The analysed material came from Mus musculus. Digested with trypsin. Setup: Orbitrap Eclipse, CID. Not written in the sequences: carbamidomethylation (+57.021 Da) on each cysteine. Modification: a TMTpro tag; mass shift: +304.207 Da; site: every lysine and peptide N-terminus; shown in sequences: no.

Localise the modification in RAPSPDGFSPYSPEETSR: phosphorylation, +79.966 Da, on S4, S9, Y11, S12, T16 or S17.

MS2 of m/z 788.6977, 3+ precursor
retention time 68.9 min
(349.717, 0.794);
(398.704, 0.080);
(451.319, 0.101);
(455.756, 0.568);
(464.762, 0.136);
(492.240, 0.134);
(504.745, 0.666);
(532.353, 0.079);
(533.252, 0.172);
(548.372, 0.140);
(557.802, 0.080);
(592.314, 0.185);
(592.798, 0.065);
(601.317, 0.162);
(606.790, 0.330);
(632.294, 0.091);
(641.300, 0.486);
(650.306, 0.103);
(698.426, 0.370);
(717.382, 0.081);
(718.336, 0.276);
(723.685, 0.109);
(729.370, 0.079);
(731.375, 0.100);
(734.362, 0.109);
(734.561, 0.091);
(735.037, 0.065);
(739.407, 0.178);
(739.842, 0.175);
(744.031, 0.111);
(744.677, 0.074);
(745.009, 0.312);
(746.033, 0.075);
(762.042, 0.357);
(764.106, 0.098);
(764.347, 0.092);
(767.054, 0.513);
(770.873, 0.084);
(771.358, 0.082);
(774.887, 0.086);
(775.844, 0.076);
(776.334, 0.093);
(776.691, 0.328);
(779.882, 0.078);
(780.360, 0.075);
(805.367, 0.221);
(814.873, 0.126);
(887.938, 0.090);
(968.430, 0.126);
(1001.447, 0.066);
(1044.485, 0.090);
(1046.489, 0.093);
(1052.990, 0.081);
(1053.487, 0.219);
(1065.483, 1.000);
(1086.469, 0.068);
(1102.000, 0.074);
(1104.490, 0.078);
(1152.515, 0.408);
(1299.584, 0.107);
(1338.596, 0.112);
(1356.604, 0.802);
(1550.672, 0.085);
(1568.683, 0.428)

S4 is the site: RAPS(+79.97)PDGFSPYSPEETSR. There is a fit between b6++ at 504.745, y12 at 1356.604 and y14 at 1568.683 and S4, and none between b6++ at 504.745, y12 at 1356.604 and y14 at 1568.683 and S9. Localization to S4 is in line with b6++ at 504.745, y9 at 1065.483 and y12 at 1356.604; localization to Y11 is not. The site that agrees with b6++ at 504.745, y9 at 1065.483 and y12 at 1356.604 is S4 and not S12.

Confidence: 99%
Annotated peaks: y4 (492.240), y6 (718.336), y7 (805.367), y8 (968.430), y9 (1065.483), y10 (1152.515), y12 (1356.604), y14 (1568.683), b2 (532.353), b4++ (398.704), b6++ (504.745), b7++ (533.252), b8++ (606.790), b9++ (650.306), b11++ (780.360), b15++ (1001.447), y12-H2O (1338.596), y14-H2O (1550.672), y14-H2O++ (775.844), y14-NH3++ (776.334), b4-H3PO4 (698.426), b4-H3PO4++ (349.717), b6-H3PO4++ (455.756), b8-H3PO4++ (557.802), b9-H3PO4++ (601.317), b9-H2O++ (641.300), b11-H3PO4++ (731.375), b11-H2O++ (771.358), b12-H3PO4++ (774.887), b12-H2O++ (814.873), b14-H3PO4++ (887.938), b17-H3PO4++ (1046.489)